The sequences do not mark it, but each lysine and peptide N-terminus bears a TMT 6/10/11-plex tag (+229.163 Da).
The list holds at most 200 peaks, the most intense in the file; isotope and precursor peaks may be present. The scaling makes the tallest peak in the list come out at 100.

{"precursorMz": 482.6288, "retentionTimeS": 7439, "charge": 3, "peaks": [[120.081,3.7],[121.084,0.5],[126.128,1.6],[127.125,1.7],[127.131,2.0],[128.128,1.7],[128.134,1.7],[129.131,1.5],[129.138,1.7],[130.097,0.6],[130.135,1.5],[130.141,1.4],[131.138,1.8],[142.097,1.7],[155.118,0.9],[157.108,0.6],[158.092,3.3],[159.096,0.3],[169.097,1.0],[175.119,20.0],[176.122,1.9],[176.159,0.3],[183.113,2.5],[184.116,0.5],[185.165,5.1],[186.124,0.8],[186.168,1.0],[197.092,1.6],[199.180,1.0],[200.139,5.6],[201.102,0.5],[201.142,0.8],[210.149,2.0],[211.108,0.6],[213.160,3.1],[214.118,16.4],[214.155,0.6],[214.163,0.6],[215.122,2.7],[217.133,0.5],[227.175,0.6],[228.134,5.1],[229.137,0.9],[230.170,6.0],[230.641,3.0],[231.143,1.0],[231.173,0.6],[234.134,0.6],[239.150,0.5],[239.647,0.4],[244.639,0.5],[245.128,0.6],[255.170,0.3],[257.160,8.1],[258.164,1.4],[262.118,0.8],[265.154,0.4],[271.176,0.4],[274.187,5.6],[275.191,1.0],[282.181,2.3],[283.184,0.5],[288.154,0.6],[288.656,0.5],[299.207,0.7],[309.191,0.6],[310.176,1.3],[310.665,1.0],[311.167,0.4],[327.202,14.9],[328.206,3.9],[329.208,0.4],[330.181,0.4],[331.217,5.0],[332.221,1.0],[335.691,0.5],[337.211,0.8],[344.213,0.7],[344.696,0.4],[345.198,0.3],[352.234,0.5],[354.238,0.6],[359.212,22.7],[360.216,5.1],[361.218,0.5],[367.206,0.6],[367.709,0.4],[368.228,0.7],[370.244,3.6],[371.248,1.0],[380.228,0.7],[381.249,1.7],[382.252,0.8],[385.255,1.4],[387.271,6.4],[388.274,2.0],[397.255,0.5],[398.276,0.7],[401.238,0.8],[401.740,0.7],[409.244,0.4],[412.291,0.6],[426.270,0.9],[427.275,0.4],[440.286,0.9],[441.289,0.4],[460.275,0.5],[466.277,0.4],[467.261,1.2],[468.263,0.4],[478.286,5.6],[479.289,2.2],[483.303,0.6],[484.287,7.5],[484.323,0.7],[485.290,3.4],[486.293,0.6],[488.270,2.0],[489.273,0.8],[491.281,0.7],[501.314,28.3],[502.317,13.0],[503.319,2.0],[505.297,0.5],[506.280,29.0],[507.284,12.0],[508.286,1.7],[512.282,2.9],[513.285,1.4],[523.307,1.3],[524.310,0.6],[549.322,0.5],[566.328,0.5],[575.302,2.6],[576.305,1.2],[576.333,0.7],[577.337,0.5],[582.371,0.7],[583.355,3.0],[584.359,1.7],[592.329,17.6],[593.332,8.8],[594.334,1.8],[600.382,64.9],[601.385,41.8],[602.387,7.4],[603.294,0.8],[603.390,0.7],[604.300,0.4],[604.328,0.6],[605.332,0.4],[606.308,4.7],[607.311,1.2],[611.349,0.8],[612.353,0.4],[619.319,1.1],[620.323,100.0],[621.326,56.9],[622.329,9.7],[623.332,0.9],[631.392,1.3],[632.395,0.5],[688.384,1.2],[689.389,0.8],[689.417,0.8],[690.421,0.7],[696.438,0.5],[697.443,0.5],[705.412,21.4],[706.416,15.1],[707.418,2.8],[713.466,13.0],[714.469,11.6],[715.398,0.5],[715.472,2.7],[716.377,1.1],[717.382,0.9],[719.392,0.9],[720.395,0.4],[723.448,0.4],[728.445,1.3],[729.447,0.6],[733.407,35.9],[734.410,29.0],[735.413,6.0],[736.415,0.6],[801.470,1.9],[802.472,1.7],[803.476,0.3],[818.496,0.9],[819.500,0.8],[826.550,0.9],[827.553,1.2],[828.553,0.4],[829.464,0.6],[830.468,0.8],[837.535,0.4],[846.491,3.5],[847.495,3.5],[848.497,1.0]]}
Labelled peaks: 175.119 -> y1 | 274.187 -> y2 | 387.271 -> y3 | 501.314 -> y4 | 600.382 -> y5 | 713.466 -> y6 | 826.550 -> y7 | 359.212 -> b1 | 506.280 -> b2 | 620.323 -> b3 | 733.407 -> b4 | 846.491 -> b5 | 157.108 -> y1-H2O | 158.092 -> y1-NH3 | 257.160 -> y2-NH3 | 370.244 -> y3-NH3 | 483.303 -> y4-H2O | 484.287 -> y4-NH3 | 583.355 -> y5-NH3 | 696.438 -> y6-NH3 | 488.270 -> b2-H2O | 603.294 -> b3-NH3 | 715.398 -> b4-H2O | 716.377 -> b4-NH3 | 829.464 -> b5-NH3 | 331.217 -> a1 | 478.286 -> a2 | 592.329 -> a3 | 705.412 -> a4 | 818.496 -> a5 | 185.165 -> int(IV-CO) | 186.124 -> int(VN-CO) | 199.180 -> int(LI-CO) | 200.139 -> int(NL-CO) | 213.160 -> int(IV) | 214.118 -> int(VN) | 227.175 -> int(LI) | 228.134 -> int(NL) | 262.118 -> int(FN) | 327.202 -> int(IVN) | 426.270 -> int(VNLV) | 440.286 -> int(NLIV) | 120.081 -> immonium F | 230.170 -> cleaved tag | 126.128 -> reporter ion | 127.125 -> reporter ion | 127.131 -> reporter ion | 128.128 -> reporter ion | 128.134 -> reporter ion | 129.131 -> reporter ion | 129.138 -> reporter ion | 130.135 -> reporter ion | 130.141 -> reporter ion | 131.138 -> reporter ion | 121.084 -> immonium F iso1 | 159.096 -> y1-NH3 iso1 | 176.122 -> y1 iso1 | 186.168 -> int(IV-CO) iso1 | 201.142 -> int(NL-CO) iso1 | 214.163 -> int(IV) iso1 | 215.122 -> int(VN) iso1 | 229.137 -> int(NL) iso1 | 231.173 -> cleaved tag iso1 | 258.164 -> y2-NH3 iso1 | 275.191 -> y2 iso1 | 328.206 -> int(IVN) iso1 | 329.208 -> int(IVN) iso2 | 332.221 -> a1 iso1 | 360.216 -> b1 iso1 | 361.218 -> b1 iso2 | 371.248 -> y3-NH3 iso1 | 388.274 -> y3 iso1 | 427.275 -> int(VNLV) iso1 | 441.289 -> int(NLIV) iso1 | 479.289 -> a2 iso1 | 485.290 -> y4-NH3 iso1 | 486.293 -> y4-NH3 iso2 | 489.273 -> b2-H2O iso1 | 502.317 -> y4 iso1 | 503.319 -> y4 iso2 | 507.284 -> b2 iso1 | 508.286 -> b2 iso2 | 584.359 -> y5-NH3 iso1 | 593.332 -> a3 iso1 | 594.334 -> a3 iso2 | 601.385 -> y5 iso1 | 602.387 -> y5 iso2 | 603.390 -> y5 iso3 | 604.300 -> b3-NH3 iso1 | 621.326 -> b3 iso1 | 622.329 -> b3 iso2 | 623.332 -> b3 iso3 | 706.416 -> a4 iso1 | 707.418 -> a4 iso2 | 714.469 -> y6 iso1 | 715.472 -> y6 iso2 | 717.382 -> b4-NH3 iso1 | 734.410 -> b4 iso1 | 735.413 -> b4 iso2 | 736.415 -> b4 iso3 | 819.500 -> a5 iso1 | 847.495 -> b5 iso1 | 848.497 -> b5 iso2
Proposed sequence: EFNLIVNLVR (confidence 99%)
Chemical formula: C64[13C]4H113N16[15N]O17 | Precursor error: +2.8 ppm | Matched intensity: 90% | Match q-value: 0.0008 | Protein: Alpha-actinin, sarcomeric (Actn, P18091) | Protein's organism: Drosophila melanogaster
Likely also present: NFDLPFVPLR (3+), giving 385.255 -> y3 | 484.323 -> y4 | 491.281 -> b2 | 606.308 -> b3 | 631.392 -> y5 | 719.392 -> b4 | 728.445 -> y6

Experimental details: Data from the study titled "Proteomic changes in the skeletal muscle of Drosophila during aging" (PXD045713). This sample is of Drosophila melanogaster origin. Recorded for this sample: run type: fraction series; strain: w1118; material: thorax (skeletal muscle), male; mixed conditions: age 1 week and 8 weeks; fraction: 8. Proteins were subjected to digestion with trypsin. Instrument: Orbitrap Fusion, HCD.